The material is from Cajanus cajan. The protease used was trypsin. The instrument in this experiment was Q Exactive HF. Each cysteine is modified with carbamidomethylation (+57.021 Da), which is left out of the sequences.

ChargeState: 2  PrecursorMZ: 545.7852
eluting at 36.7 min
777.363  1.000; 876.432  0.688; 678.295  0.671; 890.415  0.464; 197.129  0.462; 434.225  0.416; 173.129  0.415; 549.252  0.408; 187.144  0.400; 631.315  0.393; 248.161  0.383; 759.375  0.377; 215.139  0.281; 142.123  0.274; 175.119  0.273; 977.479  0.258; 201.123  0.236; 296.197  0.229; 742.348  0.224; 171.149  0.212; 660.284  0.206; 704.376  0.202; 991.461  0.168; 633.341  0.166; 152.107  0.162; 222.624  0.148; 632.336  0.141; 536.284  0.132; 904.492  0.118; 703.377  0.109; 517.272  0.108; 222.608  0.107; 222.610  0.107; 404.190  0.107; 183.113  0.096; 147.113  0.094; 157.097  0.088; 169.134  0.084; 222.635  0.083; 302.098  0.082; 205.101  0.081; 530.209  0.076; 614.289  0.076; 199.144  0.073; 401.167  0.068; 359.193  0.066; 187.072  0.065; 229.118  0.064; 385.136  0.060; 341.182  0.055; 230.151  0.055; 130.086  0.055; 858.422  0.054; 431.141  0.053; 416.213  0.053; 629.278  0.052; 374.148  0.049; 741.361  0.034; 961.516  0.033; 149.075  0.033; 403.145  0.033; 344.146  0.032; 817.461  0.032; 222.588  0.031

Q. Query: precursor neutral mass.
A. Evaluating 2 × (m/z − 1.00728) gives 1089.556 Da.

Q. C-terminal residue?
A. Lysine, K.

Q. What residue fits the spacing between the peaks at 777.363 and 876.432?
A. Difference 99.069, in line with valine (V) (residue mass 99.068).

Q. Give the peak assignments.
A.
147.113	y1 +K
248.161	y2 +T
434.225	y4 +GE
549.252	y5 +D
678.295	y6 +E
777.363	y7 +V
876.432	y8 +V
977.479	y9 +T
215.139	b2 +LT
130.086	y1-NH3
230.151	y2-H2O
359.193	y3-H2O
416.213	y4-H2O
660.284	y6-H2O
858.422	y8-H2O
197.129	b2-H2O
296.197	b3-H2O
187.144	a2
171.149	int VV-CO
173.129	int TV-CO
183.113	int TV-H2O
187.072	int GE
199.144	int VV
201.123	int TV
229.118	int VE
302.098	int EDG
344.146	int VED
401.167	int VEDG
403.145	int DGET
431.141	int EDGE

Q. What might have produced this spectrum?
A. {"LTVVEDGETK": "very high"}

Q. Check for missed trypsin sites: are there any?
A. No.

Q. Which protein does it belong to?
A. Stress-induced protein SAM22 (KK1_004210, A0A151SSV3), residues 56 to 65.

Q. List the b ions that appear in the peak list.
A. b2.

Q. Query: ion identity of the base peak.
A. The ion y7 gives the peak at m/z 777.363; it corresponds to the last 7 residues (VEDGETK), charge 1+.